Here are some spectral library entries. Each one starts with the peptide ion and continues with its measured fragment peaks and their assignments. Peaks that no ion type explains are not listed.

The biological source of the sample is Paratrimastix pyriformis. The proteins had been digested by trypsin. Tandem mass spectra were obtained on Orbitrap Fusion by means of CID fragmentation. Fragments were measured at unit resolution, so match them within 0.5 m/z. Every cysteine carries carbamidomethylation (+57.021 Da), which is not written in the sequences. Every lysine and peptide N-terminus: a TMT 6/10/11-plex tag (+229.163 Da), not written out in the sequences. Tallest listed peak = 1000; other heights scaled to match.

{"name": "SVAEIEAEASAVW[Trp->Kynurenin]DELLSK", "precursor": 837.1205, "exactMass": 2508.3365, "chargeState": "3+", "masses": [463.30, 635.50, 1058.86, 376.22, 1129.68, 576.32, 1386.81, 1387.81, 1067.77, 464.28, 1024.51, 1123.79, 689.44, 729.40, 565.43, 693.75, 933.57, 1222.81, 1015.26, 818.46, 577.23, 1124.61, 377.12, 1130.75, 1216.78, 730.32, 1223.80, 616.32, 1287.75, 929.51, 416.46, 858.31, 644.77], "heights": [1000, 843, 593, 589, 431, 423, 406, 382, 334, 222, 221, 220, 215, 194, 188, 187, 186, 135, 120, 106, 105, 102, 88, 84, 84, 80, 79, 79, 74, 73, 73, 72, 71], "annotation": ["y(2)", "b(11)-H2O^2", "b(18)-H2O^2 or b(8)", "y(1)", "b(9)", "y(3)", "b(12)", "b(12) iso1", "b(18)^2", "y(2) iso1", "b(17)^2", "y(7)", "y(4)", "b(5)", "b(9)^2", "b(12)^2", "y(6)", "y(8)", "b(17)-H2O^2", "y(5)", "y(3) iso1", "y(7) iso1", "y(1) iso1", "b(9) iso1", "b(10)", "b(5) iso1", "y(8) iso1", "b(4)", "b(11)", "b(7)", "b(2)", "b(6)", "b(11)^2"]}
Match confidence: high, 90%